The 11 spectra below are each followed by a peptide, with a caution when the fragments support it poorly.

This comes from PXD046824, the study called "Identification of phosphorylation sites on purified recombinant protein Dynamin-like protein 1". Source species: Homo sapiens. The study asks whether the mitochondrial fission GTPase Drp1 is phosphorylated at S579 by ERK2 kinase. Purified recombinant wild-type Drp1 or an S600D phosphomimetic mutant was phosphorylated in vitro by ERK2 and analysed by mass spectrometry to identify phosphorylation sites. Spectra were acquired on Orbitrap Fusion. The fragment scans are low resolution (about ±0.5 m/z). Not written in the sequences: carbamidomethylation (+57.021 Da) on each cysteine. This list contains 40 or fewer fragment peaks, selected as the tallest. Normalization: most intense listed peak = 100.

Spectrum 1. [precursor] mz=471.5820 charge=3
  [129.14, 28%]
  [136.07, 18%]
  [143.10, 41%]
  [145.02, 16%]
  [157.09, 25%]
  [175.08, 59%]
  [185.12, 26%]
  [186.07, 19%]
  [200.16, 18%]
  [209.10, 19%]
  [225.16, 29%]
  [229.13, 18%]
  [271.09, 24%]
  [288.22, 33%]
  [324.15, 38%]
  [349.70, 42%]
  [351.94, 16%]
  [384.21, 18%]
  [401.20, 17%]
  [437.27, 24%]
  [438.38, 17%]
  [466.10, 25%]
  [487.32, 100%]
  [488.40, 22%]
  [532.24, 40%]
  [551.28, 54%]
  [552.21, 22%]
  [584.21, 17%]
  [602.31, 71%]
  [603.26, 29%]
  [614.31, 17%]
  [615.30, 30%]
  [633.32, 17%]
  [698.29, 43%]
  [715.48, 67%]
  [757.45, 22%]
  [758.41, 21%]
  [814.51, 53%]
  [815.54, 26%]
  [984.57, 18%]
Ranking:
1. VNQVGTVY(ph)AILR - 90%
Molecular formula: C60H102N17O20P
Matched intensity: 36%
Fragment annotation: 715.48 y5 | 175.08 y1 | 814.51 y6 | 698.29 b7 | 349.70 b7(2+) | 324.15 b3-H2O | 288.22 y2 | 815.54 y6 M+1 | 157.09 y1-H2O | 271.09 y2-NH3 | 384.21 y3-NH3 | 401.20 y3

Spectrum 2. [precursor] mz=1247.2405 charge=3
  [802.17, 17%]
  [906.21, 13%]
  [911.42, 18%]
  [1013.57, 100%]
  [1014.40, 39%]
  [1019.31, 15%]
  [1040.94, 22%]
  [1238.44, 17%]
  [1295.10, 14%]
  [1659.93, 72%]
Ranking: unassigned

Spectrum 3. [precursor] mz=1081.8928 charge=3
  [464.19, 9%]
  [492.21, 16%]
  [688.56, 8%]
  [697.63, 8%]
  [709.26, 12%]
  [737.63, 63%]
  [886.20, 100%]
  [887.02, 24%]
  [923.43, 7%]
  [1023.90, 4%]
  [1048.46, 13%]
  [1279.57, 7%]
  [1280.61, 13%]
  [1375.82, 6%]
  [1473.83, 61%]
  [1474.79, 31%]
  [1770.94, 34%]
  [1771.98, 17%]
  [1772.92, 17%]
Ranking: not identified

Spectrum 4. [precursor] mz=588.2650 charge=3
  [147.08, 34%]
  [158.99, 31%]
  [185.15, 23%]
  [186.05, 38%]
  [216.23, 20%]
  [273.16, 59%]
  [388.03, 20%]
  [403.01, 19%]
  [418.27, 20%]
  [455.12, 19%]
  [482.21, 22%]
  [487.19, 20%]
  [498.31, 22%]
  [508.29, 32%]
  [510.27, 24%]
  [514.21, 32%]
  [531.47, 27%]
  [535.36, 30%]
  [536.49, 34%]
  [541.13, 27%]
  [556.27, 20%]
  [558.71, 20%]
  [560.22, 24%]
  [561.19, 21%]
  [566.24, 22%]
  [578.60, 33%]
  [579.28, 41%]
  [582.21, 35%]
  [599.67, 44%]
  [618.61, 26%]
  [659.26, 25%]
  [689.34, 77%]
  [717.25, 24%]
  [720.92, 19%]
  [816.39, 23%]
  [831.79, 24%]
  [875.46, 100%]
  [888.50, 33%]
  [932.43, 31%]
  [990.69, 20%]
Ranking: none found

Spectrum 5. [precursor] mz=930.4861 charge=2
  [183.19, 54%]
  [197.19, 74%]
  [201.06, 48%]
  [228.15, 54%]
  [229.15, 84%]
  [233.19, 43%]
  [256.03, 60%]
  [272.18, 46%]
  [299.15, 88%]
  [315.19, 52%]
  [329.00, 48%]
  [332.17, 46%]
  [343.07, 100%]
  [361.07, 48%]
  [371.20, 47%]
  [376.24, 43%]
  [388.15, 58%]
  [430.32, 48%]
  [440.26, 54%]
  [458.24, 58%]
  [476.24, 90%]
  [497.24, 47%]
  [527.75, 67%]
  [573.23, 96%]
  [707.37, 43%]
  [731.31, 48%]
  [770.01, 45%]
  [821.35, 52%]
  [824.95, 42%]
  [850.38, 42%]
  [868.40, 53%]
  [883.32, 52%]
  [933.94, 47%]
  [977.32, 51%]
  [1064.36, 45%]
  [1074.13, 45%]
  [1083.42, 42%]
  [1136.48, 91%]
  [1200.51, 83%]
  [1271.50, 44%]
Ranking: unknown

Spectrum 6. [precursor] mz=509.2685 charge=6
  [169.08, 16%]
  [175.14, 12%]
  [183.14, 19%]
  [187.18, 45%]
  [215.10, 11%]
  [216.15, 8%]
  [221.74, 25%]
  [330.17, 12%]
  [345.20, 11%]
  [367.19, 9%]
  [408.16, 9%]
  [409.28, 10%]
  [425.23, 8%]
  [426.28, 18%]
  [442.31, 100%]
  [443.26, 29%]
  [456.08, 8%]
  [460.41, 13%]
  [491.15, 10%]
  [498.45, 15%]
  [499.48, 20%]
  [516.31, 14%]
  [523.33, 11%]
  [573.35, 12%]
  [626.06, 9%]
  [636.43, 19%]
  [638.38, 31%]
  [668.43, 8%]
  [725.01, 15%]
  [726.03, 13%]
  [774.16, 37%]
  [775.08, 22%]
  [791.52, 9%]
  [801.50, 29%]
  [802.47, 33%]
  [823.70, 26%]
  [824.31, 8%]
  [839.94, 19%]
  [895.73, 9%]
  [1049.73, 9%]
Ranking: unknown

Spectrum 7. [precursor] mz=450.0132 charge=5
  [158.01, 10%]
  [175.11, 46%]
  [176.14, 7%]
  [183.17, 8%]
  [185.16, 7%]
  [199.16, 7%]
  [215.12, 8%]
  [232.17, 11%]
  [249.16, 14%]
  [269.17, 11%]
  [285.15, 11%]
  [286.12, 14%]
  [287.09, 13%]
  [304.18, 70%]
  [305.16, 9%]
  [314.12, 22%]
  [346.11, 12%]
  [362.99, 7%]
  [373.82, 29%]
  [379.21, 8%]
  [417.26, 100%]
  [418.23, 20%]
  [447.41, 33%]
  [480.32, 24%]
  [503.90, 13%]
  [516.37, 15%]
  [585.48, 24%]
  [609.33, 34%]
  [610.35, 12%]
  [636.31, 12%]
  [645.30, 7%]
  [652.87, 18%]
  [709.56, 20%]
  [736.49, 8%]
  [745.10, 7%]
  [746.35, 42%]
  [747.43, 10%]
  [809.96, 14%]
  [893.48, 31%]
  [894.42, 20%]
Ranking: unidentified

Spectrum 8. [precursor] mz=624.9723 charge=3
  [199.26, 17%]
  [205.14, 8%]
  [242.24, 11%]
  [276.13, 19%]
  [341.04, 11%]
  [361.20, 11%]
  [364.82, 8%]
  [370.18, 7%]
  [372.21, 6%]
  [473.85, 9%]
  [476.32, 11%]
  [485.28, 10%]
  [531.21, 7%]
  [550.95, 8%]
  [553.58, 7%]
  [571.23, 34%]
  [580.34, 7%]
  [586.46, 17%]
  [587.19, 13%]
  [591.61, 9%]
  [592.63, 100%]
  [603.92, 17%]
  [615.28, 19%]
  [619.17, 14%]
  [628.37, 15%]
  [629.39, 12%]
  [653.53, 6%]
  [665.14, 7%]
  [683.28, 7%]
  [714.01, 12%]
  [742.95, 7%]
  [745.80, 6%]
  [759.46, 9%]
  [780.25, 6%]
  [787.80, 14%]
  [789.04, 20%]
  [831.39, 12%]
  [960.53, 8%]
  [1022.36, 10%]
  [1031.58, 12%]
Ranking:
1. GM(ox)LKT(ph)SKAEELLAEEK - 55%
2. GM(ox)LKTS(ph)KAEELLAEEK - 40%
Same sequence; the site is what is uncertain.
Organism: Homo sapiens
Fragment annotation for the first candidate: 592.63 precursor-H3PO4(3+) | 571.23 y5-H2O or y10-H2O(2+) | 276.13 y2 | 586.46 b10(2+) | 619.17 precursor-H2O(3+) | 1031.58 y9 | 831.39 y7 | 476.32 y4 | 205.14 b2 | 960.53 y8 | 665.14 y12-H3PO4(2+) | 580.34 y10(2+)

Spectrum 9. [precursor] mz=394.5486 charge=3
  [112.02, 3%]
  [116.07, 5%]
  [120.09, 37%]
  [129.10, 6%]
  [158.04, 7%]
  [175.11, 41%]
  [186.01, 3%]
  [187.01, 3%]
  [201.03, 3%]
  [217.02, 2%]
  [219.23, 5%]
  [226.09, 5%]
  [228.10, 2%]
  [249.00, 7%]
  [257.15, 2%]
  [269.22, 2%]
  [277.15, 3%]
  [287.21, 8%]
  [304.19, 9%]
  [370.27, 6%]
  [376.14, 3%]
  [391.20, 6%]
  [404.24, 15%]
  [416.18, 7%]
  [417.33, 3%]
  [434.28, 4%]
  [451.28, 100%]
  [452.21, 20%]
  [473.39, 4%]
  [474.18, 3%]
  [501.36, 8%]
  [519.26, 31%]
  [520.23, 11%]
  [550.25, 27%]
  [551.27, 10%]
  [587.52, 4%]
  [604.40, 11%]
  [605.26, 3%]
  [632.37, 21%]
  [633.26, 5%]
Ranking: unidentified

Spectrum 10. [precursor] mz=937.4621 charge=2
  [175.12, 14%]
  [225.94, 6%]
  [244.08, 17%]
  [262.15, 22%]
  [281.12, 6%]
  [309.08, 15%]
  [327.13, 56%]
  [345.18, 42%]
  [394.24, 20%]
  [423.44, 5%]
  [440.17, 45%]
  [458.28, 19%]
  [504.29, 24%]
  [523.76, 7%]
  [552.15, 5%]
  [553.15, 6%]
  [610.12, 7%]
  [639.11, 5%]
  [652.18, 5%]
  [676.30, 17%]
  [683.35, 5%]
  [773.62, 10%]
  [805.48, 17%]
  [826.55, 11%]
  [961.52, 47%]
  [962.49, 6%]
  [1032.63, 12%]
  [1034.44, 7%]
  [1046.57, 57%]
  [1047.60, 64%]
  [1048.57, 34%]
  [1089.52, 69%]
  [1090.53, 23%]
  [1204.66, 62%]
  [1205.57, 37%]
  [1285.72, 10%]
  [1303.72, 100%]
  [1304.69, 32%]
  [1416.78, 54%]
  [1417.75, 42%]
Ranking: no peptide assigned

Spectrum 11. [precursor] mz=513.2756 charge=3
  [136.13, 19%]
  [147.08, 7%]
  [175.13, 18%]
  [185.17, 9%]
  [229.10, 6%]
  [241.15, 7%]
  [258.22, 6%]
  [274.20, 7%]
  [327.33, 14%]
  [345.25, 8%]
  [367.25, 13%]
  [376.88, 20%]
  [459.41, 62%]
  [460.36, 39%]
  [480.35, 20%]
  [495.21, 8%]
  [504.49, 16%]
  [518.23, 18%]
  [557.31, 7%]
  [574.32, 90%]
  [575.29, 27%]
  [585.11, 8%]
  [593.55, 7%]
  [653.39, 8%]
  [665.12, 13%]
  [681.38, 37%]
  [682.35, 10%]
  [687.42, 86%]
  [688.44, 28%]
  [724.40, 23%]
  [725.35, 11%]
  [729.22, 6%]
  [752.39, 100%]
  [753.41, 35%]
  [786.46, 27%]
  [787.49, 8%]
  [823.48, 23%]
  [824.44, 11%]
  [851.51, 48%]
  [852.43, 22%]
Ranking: no peptide assigned